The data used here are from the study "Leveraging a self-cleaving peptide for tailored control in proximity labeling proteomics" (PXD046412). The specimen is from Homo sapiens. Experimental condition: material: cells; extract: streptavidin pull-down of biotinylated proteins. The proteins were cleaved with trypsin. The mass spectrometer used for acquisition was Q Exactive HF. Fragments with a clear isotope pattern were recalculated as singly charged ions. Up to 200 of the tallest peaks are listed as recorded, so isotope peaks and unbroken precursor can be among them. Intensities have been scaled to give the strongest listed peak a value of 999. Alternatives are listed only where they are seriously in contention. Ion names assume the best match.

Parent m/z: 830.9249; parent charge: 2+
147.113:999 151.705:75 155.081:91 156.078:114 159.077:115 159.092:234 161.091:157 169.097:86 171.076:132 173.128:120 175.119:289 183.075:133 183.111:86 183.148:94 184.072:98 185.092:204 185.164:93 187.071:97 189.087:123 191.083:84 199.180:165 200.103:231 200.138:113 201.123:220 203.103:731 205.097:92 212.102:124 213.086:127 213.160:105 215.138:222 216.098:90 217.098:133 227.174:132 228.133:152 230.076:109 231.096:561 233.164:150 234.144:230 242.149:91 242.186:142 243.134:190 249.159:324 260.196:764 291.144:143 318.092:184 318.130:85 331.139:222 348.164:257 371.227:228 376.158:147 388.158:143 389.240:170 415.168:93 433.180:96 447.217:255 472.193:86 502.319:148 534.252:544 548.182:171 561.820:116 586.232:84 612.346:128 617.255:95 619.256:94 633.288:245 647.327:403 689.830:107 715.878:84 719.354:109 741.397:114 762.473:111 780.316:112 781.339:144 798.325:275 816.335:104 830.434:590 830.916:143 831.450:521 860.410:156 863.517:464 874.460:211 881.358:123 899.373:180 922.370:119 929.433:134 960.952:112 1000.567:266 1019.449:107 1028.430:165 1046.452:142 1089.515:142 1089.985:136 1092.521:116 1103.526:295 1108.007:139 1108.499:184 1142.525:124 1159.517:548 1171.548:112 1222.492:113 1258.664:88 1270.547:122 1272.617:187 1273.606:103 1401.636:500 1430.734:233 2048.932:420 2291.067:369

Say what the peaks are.
147.11 is y1, 203.10 is a2, 213.09 is b2-H2O, 231.10 is b2, 242.19 is y2-H2O, 260.20 is y2, 318.09 is int. SDD, 318.13 is b3, 371.23 is y3-H2O, 389.24 is y3, 502.32 is y4, 548.18 is b5, 715.88 is y12++, 762.47 is y6, 780.32 is b7-H2O, 798.33 is b7, 863.52 is y7, 881.36 is b8-H2O, 899.37 is b8, 1000.57 is y8, 1028.43 is b9-H2O, 1046.45 is b9, 1159.52 is b10, 1272.62 is b11, 1401.64 is b12, 1430.73 is y12

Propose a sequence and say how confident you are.
TESDDLHTFLLEIK, 0.99